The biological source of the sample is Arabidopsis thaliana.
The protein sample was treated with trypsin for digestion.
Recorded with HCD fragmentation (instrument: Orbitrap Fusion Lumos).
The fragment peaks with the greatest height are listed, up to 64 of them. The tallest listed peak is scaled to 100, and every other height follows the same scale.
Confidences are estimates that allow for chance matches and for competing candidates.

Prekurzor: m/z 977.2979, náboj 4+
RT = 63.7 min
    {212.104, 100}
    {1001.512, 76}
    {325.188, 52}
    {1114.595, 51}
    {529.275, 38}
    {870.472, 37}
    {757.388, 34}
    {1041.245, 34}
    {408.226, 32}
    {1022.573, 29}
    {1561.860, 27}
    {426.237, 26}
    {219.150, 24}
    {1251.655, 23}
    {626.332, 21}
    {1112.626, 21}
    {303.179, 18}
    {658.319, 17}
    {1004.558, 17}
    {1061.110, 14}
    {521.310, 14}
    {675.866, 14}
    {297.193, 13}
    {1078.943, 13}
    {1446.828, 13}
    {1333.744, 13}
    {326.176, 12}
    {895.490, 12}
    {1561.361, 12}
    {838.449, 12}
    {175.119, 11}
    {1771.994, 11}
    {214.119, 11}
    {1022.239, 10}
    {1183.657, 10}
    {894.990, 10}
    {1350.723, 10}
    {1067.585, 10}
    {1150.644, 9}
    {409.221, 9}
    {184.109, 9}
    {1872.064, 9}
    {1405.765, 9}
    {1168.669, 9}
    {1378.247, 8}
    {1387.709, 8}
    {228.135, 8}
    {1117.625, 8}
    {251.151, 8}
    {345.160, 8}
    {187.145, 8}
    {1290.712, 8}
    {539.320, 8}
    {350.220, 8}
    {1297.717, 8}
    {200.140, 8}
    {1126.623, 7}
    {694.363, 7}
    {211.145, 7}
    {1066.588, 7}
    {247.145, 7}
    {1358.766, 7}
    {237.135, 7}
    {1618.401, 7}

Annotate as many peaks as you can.
y1 +R	175.12
y2 +Q	303.18
y4 +PE	529.28
y5 +E	658.32
y6 +V	757.39
y7 +I	870.47
y8 +M	1001.51
y9 +L	1114.60
y10 +H	1251.66
y10 2+	626.33
y11 +V	1350.72
y11 2+	675.87
y14 2+ +PLD	838.45
y15 2+ +L	894.99
y24 2+	1378.25
y27 3+ +PLV	1022.24
y28 2+ +G	1561.36
y28 3+	1041.25
y29 3+ +I	1078.94
y30 3+ +T	1112.63
b2 +FV	247.15
a2	219.15
internal PN-CO	184.11
internal NI-CO	200.14
internal PL	211.15
internal PN	212.10
internal NI	228.14
internal VH	237.14
internal HL	251.15
internal PNI	325.19
internal VHL	350.22
internal PNIT	426.24
internal PNITI	539.32
y15 2+ M+1	895.49
y27 3+ M+1	1022.57
y28 2+ M+1	1561.86

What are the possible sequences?
FVPNITIGPLVVDALRPVTDLPLDVHLMIVEPEQR
Certainty: near certain, 99%

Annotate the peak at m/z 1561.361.
Ion y28 2+ is the peak at m/z 1561.361: the last 28 residues (GPLVVDALRPVTDLPLDVHLMIVEPEQR), charge 2+.

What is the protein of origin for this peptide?
Ribulose-5-phosphate-3-epimerase, chloroplastic (RPE, Q9SAU2), residues 96 to 130.

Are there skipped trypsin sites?
There are none.

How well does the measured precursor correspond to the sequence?
Against the calculated m/z of 977.2945, the error is +3.5 ppm.